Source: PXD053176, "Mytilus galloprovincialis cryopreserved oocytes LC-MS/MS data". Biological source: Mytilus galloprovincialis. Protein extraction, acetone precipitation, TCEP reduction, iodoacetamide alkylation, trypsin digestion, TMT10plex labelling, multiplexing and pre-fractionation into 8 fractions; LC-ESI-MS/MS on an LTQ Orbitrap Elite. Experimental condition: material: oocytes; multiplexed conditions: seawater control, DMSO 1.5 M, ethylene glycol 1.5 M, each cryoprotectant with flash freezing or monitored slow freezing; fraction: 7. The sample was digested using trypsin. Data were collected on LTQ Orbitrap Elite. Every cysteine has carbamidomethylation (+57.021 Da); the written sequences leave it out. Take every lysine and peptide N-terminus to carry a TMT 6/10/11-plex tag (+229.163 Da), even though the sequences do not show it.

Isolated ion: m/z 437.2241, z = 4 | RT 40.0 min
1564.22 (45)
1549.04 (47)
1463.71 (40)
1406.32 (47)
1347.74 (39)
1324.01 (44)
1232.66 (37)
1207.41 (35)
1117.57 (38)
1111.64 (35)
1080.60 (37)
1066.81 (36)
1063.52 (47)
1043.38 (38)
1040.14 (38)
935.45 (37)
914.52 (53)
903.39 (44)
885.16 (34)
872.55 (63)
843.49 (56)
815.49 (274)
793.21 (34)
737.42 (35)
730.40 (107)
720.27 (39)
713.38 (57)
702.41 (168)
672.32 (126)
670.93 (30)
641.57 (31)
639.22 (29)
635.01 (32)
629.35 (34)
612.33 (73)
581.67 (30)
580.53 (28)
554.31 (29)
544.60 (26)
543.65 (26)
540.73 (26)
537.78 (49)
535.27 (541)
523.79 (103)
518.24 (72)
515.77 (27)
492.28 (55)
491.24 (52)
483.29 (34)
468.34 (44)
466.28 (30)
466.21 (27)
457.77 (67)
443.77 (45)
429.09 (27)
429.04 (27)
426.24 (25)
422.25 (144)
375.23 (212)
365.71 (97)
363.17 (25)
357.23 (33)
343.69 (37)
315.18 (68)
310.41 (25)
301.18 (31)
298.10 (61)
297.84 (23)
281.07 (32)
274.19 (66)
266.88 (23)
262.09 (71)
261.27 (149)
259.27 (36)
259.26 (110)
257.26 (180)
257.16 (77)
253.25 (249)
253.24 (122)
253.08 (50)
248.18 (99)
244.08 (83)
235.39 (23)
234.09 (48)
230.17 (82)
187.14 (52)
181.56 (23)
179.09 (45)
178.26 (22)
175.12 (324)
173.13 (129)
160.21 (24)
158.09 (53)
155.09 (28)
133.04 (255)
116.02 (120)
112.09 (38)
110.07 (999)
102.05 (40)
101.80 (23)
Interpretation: RNETIACHCTVR (confidence 0.99)
PTMs: only the fixed ones
Mass error: +0.5 ppm
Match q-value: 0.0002
Protein: Large subunit ribosomal protein L11e (MGAL_10B041348, A0A8B6DFD0)
Residues: 63-74
Measured neutral mass: 1744.867 Da
Order not fixed by the main ion series: R1-E3
Identified fragments:
ion	m/z
imm(E)	102.05
imm(H)	110.07
imm(R-17)	112.09
imm(C(cam))	133.04
y1-17	158.09
y1	175.12
whole tag	230.17
internal CT-28	234.09
internal CT-18	244.08
y2-17	257.16
internal CT	262.09
y2	274.19
internal CH	298.10
b3^2+	315.18
y3-18	357.23
b4^2+	365.71
y3	375.23
b5^2+	422.25
b6^2+	457.77
b2-17	483.29
y4-17	518.24
y4	535.27
b7^2+	537.78
b3-17	612.33
b3	629.35
y5	672.32
a4	702.41
b4-17	713.38
b4	730.40
a5	815.49
b5	843.49
y7	903.39
b6	914.52